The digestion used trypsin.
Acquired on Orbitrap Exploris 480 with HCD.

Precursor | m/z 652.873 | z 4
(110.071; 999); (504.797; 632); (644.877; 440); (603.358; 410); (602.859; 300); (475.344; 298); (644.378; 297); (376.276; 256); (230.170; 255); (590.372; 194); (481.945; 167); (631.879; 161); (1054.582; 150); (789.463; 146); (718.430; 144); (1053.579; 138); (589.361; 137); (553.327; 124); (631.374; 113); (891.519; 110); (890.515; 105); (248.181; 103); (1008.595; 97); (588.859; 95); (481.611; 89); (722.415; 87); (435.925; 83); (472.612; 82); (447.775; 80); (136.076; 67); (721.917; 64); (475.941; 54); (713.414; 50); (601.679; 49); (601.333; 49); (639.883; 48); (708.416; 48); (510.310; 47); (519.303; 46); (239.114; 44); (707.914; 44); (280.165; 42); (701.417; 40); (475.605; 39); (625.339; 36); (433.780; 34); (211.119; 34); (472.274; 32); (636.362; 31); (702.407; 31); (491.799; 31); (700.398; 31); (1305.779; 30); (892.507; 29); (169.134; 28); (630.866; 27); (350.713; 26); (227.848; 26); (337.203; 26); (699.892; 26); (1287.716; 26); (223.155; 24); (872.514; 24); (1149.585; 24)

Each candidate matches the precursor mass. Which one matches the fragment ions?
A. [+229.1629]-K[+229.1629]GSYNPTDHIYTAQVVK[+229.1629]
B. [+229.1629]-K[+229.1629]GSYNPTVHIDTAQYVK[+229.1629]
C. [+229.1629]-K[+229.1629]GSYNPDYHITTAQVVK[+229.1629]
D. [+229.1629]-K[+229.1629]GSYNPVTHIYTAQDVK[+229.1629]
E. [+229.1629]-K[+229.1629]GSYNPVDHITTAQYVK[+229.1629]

D, which is [+229.1629]-K[+229.1629]GSYNPVTHIYTAQDVK[+229.1629]. In terms of matched b and y ions, the counts are 7 for A, 11 for B, 6 for C, 16 for D and 7 for E.

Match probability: 99%
Peaks accounted for:
y1 +K[+229.1629] 376.276
y2 +V 475.344
y3 +D 590.372
y4 +Q 718.430
y5 +A 789.463
y6 +T 890.515
y7 +Y 1053.579
b4²⁺ 447.775
b5 +N 1008.595
b5²⁺ 504.797
b6²⁺ +P 553.327
b7²⁺ +V 602.859
b8 +T 1305.779
b9²⁺ +H 721.917
b9³⁺ 481.611
b10³⁺ +I 519.303
y4-NH3 701.417
y4-H2O²⁺ 350.713
y6-H2O 872.514
b8-H2O²⁺ 644.378
b8-NH3²⁺ 644.877
internal TH-CO 211.119
internal TH 239.114
imm H 110.071
imm Y 136.076
cleaved tag 230.170
b7²⁺+i 603.358
b9²⁺+i 722.415
y6+i 891.519
y7+i 1054.582